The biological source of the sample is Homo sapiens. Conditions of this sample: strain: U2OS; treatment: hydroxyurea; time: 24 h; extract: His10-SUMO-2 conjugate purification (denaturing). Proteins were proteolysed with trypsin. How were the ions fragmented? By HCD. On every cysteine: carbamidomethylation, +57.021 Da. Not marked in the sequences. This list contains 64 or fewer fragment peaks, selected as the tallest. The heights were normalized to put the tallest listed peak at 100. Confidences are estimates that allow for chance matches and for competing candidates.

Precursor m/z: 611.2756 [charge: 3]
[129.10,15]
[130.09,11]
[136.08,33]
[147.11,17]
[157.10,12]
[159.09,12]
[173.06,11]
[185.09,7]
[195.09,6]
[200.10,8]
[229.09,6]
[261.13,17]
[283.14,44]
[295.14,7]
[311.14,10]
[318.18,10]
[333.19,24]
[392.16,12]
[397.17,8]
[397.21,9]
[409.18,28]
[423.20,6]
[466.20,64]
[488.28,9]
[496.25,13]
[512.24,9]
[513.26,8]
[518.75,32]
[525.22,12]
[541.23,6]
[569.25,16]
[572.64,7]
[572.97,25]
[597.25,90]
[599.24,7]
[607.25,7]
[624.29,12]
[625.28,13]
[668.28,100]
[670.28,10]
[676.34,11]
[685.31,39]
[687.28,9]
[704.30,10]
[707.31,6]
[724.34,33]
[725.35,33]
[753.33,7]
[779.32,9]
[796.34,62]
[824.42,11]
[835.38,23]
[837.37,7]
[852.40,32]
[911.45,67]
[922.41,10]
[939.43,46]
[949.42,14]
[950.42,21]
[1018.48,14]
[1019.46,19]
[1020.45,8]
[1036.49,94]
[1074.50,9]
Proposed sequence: [Carbamyl]-EVHGMAQPSQNNYWK (prob. 99%)
Theoretical neutral mass: 1830.8108 Da; Matched intensity: 65%; Bonds covered: 11 of 14; Source protein: Stromal cell-derived factor 2 (SDF2, Q99470); Protein positions: 175-189; Species: Homo sapiens; Observed mass: 1830.805 Da
Matched peaks:
129.10 → y1-H2O
130.09 → y1-NH3
136.08 → immonium Y
147.11 → y1
157.10 → int PS-CO
159.09 → immonium W
173.06 → b1
185.09 → int PS
195.09 → int HG
200.10 → int AQ
229.09 → int NN
333.19 → y2
392.16 → int NNY
397.17 → int HGMA
409.18 → b3
466.20 → b4
518.75 → y8++
569.25 → a5
597.25 → b5
668.28 → b6
704.30 → int PSQNNY
707.31 → y5-NH3
724.34 → y5
779.32 → b7-NH3
796.34 → b7
835.38 → y6-NH3
852.40 → y6
922.41 → y7-NH3
939.43 → y7
1018.48 → y8-H2O
1019.46 → y8-NH3
1036.49 → y8